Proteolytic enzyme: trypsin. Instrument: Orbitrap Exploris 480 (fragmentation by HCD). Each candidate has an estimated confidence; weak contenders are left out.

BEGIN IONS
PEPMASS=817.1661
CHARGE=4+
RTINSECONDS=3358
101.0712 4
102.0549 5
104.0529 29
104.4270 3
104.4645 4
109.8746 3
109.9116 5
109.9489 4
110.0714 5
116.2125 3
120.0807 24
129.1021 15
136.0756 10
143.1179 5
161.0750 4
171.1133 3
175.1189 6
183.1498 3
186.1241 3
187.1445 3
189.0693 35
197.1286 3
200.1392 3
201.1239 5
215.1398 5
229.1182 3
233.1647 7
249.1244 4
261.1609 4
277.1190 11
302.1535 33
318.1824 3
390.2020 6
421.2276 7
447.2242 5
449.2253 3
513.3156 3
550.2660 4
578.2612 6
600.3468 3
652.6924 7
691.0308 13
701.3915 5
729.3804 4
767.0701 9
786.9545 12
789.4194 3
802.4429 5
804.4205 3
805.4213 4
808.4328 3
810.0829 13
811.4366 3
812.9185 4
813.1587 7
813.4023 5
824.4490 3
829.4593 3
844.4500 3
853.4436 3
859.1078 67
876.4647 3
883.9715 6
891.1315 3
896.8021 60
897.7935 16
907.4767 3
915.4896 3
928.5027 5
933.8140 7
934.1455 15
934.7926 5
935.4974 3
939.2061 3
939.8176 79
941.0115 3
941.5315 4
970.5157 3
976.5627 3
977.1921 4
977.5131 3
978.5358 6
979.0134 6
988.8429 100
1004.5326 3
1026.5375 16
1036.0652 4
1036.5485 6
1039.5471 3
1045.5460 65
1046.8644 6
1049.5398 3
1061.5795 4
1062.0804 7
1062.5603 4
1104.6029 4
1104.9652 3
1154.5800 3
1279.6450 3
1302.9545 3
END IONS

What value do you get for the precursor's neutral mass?
Multiplying (m/z − 1.00728) by 4 gives a neutral mass of 3264.635 Da.

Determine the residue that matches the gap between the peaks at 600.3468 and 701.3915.
The two peaks differ by 101.0447; this matches threonine (T), residue mass 101.0477.

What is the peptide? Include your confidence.
MGLFEIFEIDDEVRRMINENLTSPQLR
Confidence in the match: 0.99

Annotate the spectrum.
175.1189	y1+
513.3156	y4+
600.3468	y5+
701.3915	y6+
928.5027	y8+
978.5358	y16++
652.6924	y16+++
1036.0652	y17++
691.0308	y17+++
729.3804	y18+++
767.0701	y19+++
810.0829	y20+++
859.1078	y21+++
896.8021	y22+++
939.8176	y23+++
988.8429	y24+++
1026.5375	y25+++
1045.5460	y26+++
189.0693	b2+
302.1535	b3+
449.2253	b4+
578.2612	b5+
1039.5471	y9-H2O+
1154.5800	y10-NH3+
1279.6450	y21-NH3++
161.0750	a2+
421.2276	a4+
812.9185	precursor-NH3++++
143.1179	int. GL-CO
171.1133	int. GL
187.1445	int. LT-CO
197.1286	int. LT-H2O
201.1239	int. ID-CO
215.1398	int. LT
229.1182	int. ID
233.1647	int. LF-CO
249.1244	int. FE-CO
261.1609	int. LF
277.1190	int. FE
318.1824	int. GLF
390.2020	int. LFE
447.2242	int. GLFE
101.0712	immonium Q
102.0549	immonium E
104.0529	immonium M
120.0807	immonium F

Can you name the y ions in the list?
y1, y4, y5, y6, y8, y16, y17, y18, y19, y20, y21, y22, y23, y24, y25 and y26.

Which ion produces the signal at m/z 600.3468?
m/z 600.3468 corresponds to y5+, i.e. the last 5 residues (SPQLR), charge 1+.

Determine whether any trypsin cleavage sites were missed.
2 left uncut: after R14 and R15.